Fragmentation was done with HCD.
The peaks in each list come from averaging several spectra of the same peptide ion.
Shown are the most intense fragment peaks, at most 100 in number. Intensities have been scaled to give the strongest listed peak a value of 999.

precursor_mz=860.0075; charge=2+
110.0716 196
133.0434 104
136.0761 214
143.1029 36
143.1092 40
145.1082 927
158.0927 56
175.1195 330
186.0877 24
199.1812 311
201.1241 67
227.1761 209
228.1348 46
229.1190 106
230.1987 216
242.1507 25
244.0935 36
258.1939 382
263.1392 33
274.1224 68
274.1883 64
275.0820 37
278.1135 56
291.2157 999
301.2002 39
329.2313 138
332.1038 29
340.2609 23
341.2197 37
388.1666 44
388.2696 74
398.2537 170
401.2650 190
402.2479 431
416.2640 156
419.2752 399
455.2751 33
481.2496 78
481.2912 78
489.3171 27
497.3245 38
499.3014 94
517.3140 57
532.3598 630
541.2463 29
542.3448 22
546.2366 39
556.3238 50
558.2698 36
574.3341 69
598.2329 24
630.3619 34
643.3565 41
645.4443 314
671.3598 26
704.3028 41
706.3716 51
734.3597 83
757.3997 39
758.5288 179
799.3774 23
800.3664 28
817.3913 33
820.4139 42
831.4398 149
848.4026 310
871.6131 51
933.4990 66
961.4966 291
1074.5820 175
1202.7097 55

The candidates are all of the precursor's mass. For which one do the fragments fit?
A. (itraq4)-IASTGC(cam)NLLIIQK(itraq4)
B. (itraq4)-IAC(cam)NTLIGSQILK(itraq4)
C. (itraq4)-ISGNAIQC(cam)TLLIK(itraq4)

(itraq4)-IASTGC(cam)NLLIIQK(itraq4), option A. How many b and y ions match? 16 for A, 5 for B and 3 for C.

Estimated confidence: 99%
Peak labels:
291.2157	y1
419.2752	y2
532.3598	y3
645.4443	y4
758.5288	y5
871.6131	y6
1202.7097	y9
258.1939	b1
329.2313	b2
416.2640	b3
517.3140	b4
574.3341	b5
734.3597	b6
848.4026	b7
961.4966	b8
1074.5820	b9
274.1883	y1-NH3
401.2650	y2-H2O
402.2479	y2-NH3
398.2537	b3-H2O
499.3014	b4-H2O
556.3238	b5-H2O
230.1987	a1
388.2696	a3
489.3171	a4
706.3716	a6
820.4139	a7
933.4990	a8
199.1812	internal LL-CO
227.1761	internal LL
228.1348	internal NL
242.1507	internal IQ
275.0820	internal C(cam)N
332.1038	internal GC(cam)N
340.2609	internal LLI
341.2197	internal NLL
388.1666	internal C(cam)NL
133.0434	imm. C(cam)
145.1082	tag ion